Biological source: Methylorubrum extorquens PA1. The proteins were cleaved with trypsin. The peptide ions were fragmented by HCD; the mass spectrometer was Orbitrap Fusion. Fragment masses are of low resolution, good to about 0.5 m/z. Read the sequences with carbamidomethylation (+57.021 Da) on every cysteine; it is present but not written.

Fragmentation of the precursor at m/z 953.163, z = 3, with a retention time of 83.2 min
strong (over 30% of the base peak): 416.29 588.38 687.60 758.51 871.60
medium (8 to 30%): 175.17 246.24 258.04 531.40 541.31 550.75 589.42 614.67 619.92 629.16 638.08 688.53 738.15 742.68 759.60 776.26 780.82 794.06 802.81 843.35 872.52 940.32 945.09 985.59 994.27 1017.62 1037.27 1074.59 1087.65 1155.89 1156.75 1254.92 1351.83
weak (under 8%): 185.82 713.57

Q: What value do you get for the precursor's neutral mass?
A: (m/z − 1.00728) × 3 = 2856.467 Da.

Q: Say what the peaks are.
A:
175.17  y1
246.24  y2
416.29  y4
531.40  y5
588.38  y6
758.51  y8
871.60  y9
1254.92  y13
258.04  b2
1074.59  b9
638.08  b11^2
738.15  b13^2
802.81  b14^2
994.27  b18^2
687.60  y7 or b12^2
589.42  y6 M+1
759.60  y8 M+1
872.52  y9 M+1

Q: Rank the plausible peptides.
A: {"EQIKNFGQEAEVTEVGQVLAVGDGIAR": "99%"}

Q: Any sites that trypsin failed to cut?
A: Cleavage did not occur after K4; the total is 1.

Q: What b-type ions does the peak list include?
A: b2, b9, b11, b13, b14 and b18.

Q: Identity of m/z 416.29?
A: The ion y4 gives the peak at m/z 416.29; it corresponds to the last 4 residues (GIAR), charge 1+.